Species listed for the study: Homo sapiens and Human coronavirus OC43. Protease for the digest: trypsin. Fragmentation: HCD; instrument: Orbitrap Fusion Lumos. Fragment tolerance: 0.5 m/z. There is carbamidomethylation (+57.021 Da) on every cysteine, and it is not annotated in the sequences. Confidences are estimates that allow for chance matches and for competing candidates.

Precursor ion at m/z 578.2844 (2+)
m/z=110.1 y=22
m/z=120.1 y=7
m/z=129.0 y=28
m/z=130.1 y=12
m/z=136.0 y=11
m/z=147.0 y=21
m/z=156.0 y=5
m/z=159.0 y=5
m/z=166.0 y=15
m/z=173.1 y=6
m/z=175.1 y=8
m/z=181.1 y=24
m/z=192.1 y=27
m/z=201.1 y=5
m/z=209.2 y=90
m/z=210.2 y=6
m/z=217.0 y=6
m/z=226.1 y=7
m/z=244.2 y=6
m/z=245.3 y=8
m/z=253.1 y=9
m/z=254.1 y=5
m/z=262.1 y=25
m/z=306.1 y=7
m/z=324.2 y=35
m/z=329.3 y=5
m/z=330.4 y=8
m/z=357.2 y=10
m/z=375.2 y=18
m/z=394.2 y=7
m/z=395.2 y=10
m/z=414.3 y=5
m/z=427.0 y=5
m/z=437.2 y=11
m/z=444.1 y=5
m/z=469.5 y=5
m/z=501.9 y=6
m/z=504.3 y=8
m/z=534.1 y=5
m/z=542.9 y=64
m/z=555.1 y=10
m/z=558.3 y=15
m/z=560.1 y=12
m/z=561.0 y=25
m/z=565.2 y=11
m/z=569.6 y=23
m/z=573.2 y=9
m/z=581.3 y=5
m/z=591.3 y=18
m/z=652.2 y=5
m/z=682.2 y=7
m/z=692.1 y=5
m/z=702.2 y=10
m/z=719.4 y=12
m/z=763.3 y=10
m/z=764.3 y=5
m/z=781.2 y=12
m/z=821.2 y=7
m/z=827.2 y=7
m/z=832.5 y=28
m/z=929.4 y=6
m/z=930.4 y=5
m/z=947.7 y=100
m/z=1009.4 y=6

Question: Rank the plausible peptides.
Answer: AHDLQSELDK, probability 99%

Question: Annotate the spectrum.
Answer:
110.1	immonium H
129.0	y1-H2O
147.0	y1
181.1	a2
209.2	b2
244.2	y2-H2O
262.1	y2
306.1	b3-H2O
324.2	b3
357.2	y3-H2O
375.2	y3
437.2	b4
504.3	y4
542.9	y9^2+
565.2	b5
569.6	prec-H2O^2+
573.2	y5-H2O
591.3	y5
652.2	b6
719.4	y6
763.3	b7-H2O
781.2	b7
832.5	y7
929.4	y8-H2O
947.7	y8
1009.4	b9

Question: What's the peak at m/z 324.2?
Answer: m/z 324.2 is assigned as b3, that is, the first 3 residues (AHD), charge 1+.